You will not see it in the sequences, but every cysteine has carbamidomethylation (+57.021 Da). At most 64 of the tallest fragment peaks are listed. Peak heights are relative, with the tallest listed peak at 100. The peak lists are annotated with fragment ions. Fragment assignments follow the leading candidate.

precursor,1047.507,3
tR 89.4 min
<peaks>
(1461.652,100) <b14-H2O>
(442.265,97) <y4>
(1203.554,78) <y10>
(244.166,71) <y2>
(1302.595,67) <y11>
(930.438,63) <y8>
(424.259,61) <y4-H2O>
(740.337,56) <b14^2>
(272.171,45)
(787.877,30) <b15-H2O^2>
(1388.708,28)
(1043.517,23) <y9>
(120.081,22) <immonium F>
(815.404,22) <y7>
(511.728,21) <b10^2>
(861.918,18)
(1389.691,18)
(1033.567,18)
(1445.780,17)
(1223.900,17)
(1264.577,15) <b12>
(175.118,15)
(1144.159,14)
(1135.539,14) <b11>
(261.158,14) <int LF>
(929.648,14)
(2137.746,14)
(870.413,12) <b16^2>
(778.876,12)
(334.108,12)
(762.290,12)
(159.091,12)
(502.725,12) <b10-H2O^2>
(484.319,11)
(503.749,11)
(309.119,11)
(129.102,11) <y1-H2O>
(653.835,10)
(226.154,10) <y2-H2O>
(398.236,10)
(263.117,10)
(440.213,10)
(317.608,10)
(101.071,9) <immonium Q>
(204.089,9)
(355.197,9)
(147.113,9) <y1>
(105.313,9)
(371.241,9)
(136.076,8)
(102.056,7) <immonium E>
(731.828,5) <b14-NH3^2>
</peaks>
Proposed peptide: PHGNADTVETIEQSLFVVCLDNCVPTPK (90%)
PTMs: only the fixed ones | Molecular formula: C135H214N36O46S2 | Theoretical neutral mass: 3139.4954 Da | Cleavages seen: 13 of 27 | Stretches of unproven order: P1-T10, Q13-S14, L15-F16, N22-V24, P25-T26

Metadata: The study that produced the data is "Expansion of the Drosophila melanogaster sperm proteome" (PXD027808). The sample derives from Drosophila melanogaster. Experimental condition: strain: w1118; material: sperm from seminal vesicles; time: 7 days old; medium: cornmeal medium. Protein cleavage by trypsin. Acquisition instrument: Q Exactive.